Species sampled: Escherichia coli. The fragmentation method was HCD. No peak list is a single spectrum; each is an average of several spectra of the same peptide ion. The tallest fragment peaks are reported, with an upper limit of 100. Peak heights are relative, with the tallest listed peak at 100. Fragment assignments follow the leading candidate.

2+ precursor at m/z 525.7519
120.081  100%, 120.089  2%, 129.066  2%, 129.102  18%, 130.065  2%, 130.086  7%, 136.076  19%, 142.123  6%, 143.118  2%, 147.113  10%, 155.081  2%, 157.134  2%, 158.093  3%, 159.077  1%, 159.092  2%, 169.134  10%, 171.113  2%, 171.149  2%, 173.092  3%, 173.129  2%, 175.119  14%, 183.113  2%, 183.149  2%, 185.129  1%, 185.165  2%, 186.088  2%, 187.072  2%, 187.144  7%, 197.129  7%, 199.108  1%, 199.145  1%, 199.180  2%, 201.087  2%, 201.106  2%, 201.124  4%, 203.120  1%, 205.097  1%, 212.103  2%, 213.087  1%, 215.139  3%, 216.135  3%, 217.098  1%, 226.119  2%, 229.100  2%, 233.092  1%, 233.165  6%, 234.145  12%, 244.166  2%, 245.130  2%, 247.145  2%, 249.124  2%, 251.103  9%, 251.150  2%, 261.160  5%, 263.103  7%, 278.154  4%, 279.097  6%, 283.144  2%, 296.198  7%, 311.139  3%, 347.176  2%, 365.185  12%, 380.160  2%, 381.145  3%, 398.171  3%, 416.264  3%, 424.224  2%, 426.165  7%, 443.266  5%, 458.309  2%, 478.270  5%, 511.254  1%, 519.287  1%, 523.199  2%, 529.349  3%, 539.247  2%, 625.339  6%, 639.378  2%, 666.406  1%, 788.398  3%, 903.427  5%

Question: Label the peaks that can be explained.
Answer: 147.113 -> y1 +K; 234.145 -> y2 +S; 365.185 -> y3 +M; 478.270 -> y4 +I; 625.339 -> y5 +F; 788.398 -> y6 +Y; 903.427 -> y7 +N(deam); 263.103 -> b2 +FN(deam); 426.165 -> b3 +Y; 129.102 -> y1-H2O; 130.086 -> y1-NH3; 216.135 -> y2-H2O; 347.176 -> y3-H2O; 398.171 -> a3; 233.165 -> int. FI-CO; 245.130 -> int. IM; 251.103 -> int. N(deam)Y-CO; 261.160 -> int. FI; 279.097 -> int. N(deam)Y; 283.144 -> int. YF-CO; 311.139 -> int. YF; 424.224 -> int. YFI; 539.247 -> int. N(deam)YFI; 120.081 -> immonium F; 136.076 -> immonium Y

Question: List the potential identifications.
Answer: FN(deam)YFIMSK
Estimated probability: 0.99
Other contenders: -

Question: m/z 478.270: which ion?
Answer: Ion y4 is the peak at m/z 478.270: the last 4 residues (IMSK), charge 1+.

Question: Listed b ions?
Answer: b2 and b3.

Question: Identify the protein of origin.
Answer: Phosphoribosylaminoimidazole-succinocarboxamide synthase (purC, P0A7D7), residues 53 to 60.

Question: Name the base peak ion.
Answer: Peak at m/z 120.081, assigned immonium F: the immonium ion of phenylalanine.